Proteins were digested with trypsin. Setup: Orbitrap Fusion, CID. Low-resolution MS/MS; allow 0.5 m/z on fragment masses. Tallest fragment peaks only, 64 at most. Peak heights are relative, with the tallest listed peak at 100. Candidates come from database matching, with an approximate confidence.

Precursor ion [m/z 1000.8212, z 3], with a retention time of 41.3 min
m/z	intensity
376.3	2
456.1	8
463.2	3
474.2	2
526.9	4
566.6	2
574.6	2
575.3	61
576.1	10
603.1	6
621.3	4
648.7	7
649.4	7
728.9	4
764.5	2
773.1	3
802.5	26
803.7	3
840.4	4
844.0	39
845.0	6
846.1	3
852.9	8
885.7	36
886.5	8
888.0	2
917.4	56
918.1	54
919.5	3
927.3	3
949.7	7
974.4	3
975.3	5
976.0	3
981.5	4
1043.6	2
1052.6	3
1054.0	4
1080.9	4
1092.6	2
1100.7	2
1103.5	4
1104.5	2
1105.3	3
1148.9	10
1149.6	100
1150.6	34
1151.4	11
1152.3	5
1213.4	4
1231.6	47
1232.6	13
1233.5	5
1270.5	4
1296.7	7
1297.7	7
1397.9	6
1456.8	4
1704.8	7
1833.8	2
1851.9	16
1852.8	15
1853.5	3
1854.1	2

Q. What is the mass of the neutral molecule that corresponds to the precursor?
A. M = (m/z − 1.00728) × 3 = 2999.442 Da.

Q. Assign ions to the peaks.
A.
| m/z | ion |
|---|---|
| 376.3 | y1 |
| 463.2 | y2 |
| 840.4 | y5 |
| 1052.6 | y7 |
| 526.9 | y7++ |
| 1149.6 | y8 |
| 575.3 | y8++ |
| 1296.7 | y9 |
| 1397.9 | y10 |
| 773.1 | y11++ |
| 885.7 | y13++ |
| 949.7 | y14++ |
| 802.5 | b5 |
| 974.4 | b7 |
| 1103.5 | b8 |
| 1231.6 | b9 |
| 1456.8 | b11 |
| 728.9 | b11++ |
| 1704.8 | b13 |
| 852.9 | b13++ |
| 1851.9 | b14 |
| 844.0 | b13-H2O++ |
| 917.4 | b14-H2O++ |
| 1148.9 | y18-H2O++ or y18-NH3++ |
| 1104.5 | b8 M+1 |
| 1150.6 | y8 M+1 |
| 1232.6 | b9 M+1 |
| 1297.7 | y9 M+1 |
| 1852.8 | b14 M+1 |

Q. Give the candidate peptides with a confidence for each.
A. [TMT6plex]-ISQEDGDEQPQFTFPPDEFTSK[TMT6plex] - 99%